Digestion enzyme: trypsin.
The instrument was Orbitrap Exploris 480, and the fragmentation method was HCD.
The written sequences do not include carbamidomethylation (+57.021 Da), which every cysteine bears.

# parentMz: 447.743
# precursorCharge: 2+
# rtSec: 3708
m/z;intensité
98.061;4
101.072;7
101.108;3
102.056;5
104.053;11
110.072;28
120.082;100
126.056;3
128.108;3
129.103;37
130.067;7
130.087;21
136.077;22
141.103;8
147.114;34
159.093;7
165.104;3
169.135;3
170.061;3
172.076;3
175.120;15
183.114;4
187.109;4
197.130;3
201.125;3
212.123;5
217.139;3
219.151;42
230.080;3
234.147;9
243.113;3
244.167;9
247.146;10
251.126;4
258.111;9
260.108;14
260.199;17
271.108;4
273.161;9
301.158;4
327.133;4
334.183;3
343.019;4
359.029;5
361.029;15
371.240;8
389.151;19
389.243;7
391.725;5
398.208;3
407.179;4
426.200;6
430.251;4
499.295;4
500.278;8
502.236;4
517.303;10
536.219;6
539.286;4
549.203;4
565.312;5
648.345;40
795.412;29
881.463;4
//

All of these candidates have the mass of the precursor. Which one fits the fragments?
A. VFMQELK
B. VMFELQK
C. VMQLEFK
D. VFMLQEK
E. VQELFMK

Answer: A, VFMQELK. In terms of matched b and y ions, the counts are 8 for A, 4 for B, 3 for C, 6 for D and 4 for E.

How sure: confident
Peak labels:
mz,ion
147.114,y1
260.199,y2
389.243,y3
517.303,y4
648.345,y5
795.412,y6
398.208,y6²⁺
247.146,b2
129.103,y1-H2O
130.087,y1-NH3
499.295,y4-H2O
500.278,y4-NH3
219.151,a2
258.111,internal QE
260.108,internal MQ
389.151,internal MQE
407.179,internal FMQ
502.236,internal MQEL
536.219,internal FMQE
101.072,Imm-Q
101.108,Imm-K
102.056,Imm-E
104.053,Imm-M
120.082,Imm-F